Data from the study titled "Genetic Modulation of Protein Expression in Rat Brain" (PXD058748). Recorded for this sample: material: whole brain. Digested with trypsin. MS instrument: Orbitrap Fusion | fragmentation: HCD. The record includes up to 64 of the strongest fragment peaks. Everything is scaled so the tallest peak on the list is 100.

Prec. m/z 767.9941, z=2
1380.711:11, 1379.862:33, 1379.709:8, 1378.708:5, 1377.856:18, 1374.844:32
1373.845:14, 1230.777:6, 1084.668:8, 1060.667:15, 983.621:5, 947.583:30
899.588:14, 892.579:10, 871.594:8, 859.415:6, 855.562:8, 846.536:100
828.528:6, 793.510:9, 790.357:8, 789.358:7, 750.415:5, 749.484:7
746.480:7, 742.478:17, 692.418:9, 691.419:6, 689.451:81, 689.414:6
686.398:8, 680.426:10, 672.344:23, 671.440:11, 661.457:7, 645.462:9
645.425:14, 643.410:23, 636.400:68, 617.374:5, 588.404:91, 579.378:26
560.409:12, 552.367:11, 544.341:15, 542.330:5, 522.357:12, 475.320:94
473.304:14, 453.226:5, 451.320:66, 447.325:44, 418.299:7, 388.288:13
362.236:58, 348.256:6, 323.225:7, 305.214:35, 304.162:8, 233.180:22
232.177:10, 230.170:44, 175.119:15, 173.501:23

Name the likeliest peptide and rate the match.
(tmtpro)-GIITPIGGAK(tmtpro) (very high, 99%)

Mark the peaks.
tag ion 305.214, b(1) 362.236, a(2) 447.325, y(1) 451.320, b(2) 475.320, y(2) 522.357, a(3) 560.409, y(3) 579.378, b(3) 588.404, y(4) 636.400, a(4) 661.457, b(4)-18 671.440, b(4) 689.451, y(5) 749.484, y(6) 846.536, a(6) 871.594, b(6) 899.588, y(7) 947.583, y(8) 1060.667, b(9) 1084.668

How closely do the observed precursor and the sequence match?
From the calculated m/z, 767.9943, an error of -0.2 ppm follows.